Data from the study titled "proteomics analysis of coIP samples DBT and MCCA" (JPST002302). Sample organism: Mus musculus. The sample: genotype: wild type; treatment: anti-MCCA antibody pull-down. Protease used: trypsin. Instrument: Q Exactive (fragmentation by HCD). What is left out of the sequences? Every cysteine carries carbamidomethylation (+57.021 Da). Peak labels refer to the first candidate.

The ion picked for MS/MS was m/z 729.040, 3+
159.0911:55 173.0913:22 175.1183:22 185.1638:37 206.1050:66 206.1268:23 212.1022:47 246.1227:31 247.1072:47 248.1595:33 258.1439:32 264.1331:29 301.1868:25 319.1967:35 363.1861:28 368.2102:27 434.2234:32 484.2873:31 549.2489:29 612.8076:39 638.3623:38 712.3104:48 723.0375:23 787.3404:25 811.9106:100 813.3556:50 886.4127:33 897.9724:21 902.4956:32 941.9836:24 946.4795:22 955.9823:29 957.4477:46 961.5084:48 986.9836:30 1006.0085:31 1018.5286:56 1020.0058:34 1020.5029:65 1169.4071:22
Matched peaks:
363.1861	y3
787.3404	y7
886.4127	y8
957.4477	y9
612.8076	y12++
986.9836	y19++
484.2873	b4
638.3623	b6
368.2102	b7++
961.5084	b9
1018.5286	b10
811.9106	b16++
1020.0058	b20++
258.1439	y2-H2O
173.0913	y3-H2O++
946.4795	b19-H2O++
185.1638	a2
723.0375	parent-H2O+++
1020.5029	b20++ M+1
Assignment: VLDRPGPPEGPLAVSDVTSEK, carrying a sodium ion in place of a proton (+21.982 Da) at an undetermined site
Confidence: 0.90
Organism: Mus musculus